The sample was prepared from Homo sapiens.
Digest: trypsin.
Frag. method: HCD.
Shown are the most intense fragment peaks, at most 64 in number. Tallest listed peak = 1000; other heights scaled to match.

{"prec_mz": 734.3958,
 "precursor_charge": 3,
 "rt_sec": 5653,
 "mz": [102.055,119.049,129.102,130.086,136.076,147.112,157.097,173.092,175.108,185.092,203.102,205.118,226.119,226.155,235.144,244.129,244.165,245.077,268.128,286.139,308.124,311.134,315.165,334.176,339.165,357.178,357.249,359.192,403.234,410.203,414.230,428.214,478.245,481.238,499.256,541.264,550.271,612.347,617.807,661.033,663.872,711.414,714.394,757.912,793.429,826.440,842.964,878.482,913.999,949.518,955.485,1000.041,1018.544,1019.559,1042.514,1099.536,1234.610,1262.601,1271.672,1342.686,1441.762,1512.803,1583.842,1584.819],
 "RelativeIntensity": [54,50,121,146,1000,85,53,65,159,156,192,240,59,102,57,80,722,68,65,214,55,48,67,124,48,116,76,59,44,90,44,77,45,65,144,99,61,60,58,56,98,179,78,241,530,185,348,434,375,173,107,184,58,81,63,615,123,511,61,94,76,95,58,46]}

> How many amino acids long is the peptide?
23 residues long.

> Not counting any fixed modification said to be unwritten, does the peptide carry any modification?
No, there is none to report.

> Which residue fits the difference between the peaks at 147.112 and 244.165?
The distance between the peaks is 97.053, which fits the residue mass of proline (P), 97.053.

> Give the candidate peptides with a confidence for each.
TTTAAAVASTGPSSRSPSTLLPK
Probability correct: 0.99

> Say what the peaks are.
244.165 y2, 793.429 y16²⁺, 878.482 y18²⁺, 913.999 y19²⁺, 842.964 y17²⁺, 757.912 y15²⁺, 286.139 b3-H2O, 203.102 b2, 1000.041 y21²⁺, 949.518 y20²⁺, 175.108 a2, 185.092 b2-H2O, 130.086 y1-NH3, 129.102 y1-H2O, 357.178 b4-H2O, 226.155 y2-H2O, 663.872 y13²⁺, 147.112 y1, 244.129 internal TAA, 714.394 y14²⁺, 428.214 b5-H2O, 357.249 y3, 315.165 internal TAAA, 173.092 internal TA, 226.119 internal TAA-H2O, 359.192 internal VAST

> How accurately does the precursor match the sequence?
m/z (calc) = 734.3973; error = -2.0 ppm.

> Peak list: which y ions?
y1, y2, y3, y13, y14, y15, y16, y17, y18, y19, y20 and y21.